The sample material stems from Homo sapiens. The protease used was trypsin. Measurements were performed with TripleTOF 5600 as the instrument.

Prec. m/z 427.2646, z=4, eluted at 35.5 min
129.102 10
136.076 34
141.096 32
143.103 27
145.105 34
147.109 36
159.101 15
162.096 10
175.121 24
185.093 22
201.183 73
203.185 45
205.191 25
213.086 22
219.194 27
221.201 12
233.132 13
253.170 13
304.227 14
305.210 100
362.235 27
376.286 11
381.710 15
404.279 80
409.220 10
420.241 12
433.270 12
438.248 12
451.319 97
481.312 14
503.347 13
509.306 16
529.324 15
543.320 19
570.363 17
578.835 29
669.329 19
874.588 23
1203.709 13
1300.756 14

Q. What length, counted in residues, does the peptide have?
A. Number of residues: 10.

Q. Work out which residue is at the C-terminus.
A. That is lysine (K).

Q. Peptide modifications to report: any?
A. Yes, the peptide bears an iTRAQ 8-plex tag on the N-terminus and an iTRAQ 8-plex tag on K10.

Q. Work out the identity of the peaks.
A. y1 +K(itraq8) = 451.32, b1 +(itraq8)-D = 420.24, b4^2 +GER = 381.71, b5^2 +L = 438.25, b7^2 +PL = 543.32, b8^2 +A = 578.84

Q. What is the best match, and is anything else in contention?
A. (itraq8)-DGERLPLAVK(itraq8) - secure